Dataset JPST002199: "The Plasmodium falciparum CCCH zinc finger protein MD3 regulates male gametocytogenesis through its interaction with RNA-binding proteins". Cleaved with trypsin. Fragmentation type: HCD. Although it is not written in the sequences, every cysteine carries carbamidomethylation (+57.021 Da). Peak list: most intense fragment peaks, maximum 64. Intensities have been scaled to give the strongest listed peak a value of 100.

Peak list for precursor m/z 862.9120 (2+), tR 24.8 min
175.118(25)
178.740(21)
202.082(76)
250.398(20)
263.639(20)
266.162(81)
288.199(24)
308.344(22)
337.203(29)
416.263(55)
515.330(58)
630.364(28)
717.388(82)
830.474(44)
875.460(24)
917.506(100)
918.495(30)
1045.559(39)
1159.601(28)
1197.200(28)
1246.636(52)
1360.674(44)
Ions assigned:
| m/z | ion |
|---|---|
| 175.118 | y1 |
| 202.082 | b2 |
| 288.199 | y2 |
| 416.263 | y3 |
| 515.330 | y4 |
| 630.364 | y5 |
| 717.388 | y6 |
| 830.474 | y7 |
| 917.506 | y8 |
| 1045.559 | y9 |
| 1159.601 | y10 |
| 1246.636 | y11 |
| 1360.674 | y12 |
Candidates:
1. SNYNSNQSISDVQIR 0.99
Intensity explained: 70% | Backbone bonds with an ion: 13 of 14 | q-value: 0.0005 | Observed mass: 1723.809 Da | Order taken from the database: S1-N2